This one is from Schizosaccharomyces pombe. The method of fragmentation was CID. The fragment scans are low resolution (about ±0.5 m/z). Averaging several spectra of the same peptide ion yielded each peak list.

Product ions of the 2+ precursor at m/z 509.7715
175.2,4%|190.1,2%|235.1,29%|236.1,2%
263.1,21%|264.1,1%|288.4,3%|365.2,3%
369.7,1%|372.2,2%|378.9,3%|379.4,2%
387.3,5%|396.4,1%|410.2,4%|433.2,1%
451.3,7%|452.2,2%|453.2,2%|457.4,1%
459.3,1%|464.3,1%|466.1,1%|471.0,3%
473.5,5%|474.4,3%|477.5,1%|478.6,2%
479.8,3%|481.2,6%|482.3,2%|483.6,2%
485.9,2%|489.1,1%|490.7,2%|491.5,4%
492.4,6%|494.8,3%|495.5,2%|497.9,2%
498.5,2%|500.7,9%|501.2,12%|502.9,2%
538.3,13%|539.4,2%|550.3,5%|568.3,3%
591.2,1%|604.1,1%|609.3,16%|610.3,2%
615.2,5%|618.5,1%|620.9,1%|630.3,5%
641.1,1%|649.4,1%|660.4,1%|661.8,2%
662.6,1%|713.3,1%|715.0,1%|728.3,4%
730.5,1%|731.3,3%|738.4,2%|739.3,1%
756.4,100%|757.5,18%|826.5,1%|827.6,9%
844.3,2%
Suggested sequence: YVFASYLR
Match confidence: 99%
Close rivals: none found
Formula: C50H71N11O12
Intensity explained: 67%
Order not shown by the fragments: Y1-V2
Peak labels:
y6 756.4
a2 235.1
b2 263.1
y6 isotope 757.5
y5 609.3
y4 538.3
parent-H2O 2+ 500.7
y3 451.3
b4 481.2
b5-H2O 550.3
y1 175.2
b3 410.2
y6 2+ 378.9
b5 568.3
b6 731.3
b7 844.3
y6-H2O 738.4
y5 isotope 610.3
a4 453.2
b4 isotope 482.3
y3 isotope 452.2
y4 isotope 539.4
y6-H2O isotope 739.3